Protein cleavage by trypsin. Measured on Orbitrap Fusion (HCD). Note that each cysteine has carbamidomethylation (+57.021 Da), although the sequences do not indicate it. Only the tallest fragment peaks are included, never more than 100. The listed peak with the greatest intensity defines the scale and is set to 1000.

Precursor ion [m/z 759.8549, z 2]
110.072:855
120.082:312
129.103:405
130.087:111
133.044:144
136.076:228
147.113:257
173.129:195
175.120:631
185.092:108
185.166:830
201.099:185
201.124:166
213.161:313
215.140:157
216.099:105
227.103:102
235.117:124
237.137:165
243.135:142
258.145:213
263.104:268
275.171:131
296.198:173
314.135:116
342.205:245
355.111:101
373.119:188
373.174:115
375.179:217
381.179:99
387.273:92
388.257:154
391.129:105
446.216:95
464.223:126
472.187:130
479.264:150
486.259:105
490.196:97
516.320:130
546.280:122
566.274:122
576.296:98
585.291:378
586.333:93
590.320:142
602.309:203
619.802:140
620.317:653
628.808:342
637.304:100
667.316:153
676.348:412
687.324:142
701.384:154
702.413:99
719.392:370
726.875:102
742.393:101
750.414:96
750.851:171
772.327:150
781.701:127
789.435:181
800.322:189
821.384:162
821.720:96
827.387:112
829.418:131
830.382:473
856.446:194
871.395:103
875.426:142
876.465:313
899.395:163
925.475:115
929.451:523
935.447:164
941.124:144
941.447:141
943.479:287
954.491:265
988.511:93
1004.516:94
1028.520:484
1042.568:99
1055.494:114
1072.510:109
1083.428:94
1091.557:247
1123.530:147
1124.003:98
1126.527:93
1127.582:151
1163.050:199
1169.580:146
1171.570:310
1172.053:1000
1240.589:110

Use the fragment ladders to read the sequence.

The 2+ precursor ion, m/z 759.8549, has neutral mass 1517.695 Da.

From a start of water plus a proton (19.018), the y ions read from the C-terminal end:
y1 175.120: +156.102 = R
y(n) 464.223: +289.103 = a gap of unknown composition
y(n) 620.317: +156.094 = a gap that could be R, or G + V
y(n) 719.392: +99.075 = V
y(n) 856.446: +137.054 = H
y(n) 943.479: +87.033 = S
y(n) 1072.510: +129.031 = E
y(n) 1169.580: +97.070 = P
MH+ - last y ion: 349.12 = a gap of unknown composition

The b ions, taken from the N-terminus, build up from a proton (1.007):
b2 263.104: +262.097 = a gap that could be D + F, or M + M
b(n) 800.322: +537.218 = a gap of unknown composition
b(n) 899.395: +99.073 = V
b(n) 1055.494: +156.099 = a gap that could be R, or G + V
b(n) 1126.527: +71.033 = A
Subtracting water and the last b ion from MH+: 374.16 = a gap of unknown composition

Joining the ladders at b 263.104 and y 1169.580: 87.03 = S
Joining the ladders at b 1126.527 and y 175.120: 218.06 = a gap that could be A + M(+15.99), or M + S

From these steps alone: [262.097]SPESHV[156.099]A[218.06]R.

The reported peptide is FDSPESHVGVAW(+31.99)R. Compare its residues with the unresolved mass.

262.097 = FD (calculated 262.095)
156.099 = GV (calculated 156.090)
218.06 = W(+31.99) (calculated 218.069)
Its calculated mass is 1517.690 Da, and the precursor gives 1517.695.

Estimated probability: 90%
Assigned peaks:
y1 175.120
y3 464.223
y5 620.317
y6 719.392
y7 856.446
y8 943.479
y9 1072.510
y10 1169.580
y10++ 585.291
y11++ 628.808
b2 263.104
b7 800.322
b8 899.395
b10 1055.494
b11 1126.527
y2-H2O 375.179
y3-H2O 446.216
y8-H2O 925.475
y11-H2O++ 619.802
a7 772.327
a8 871.395
precursor-H2O++ 750.851
int(SPE) 314.135
immonium H 110.072
immonium F 120.082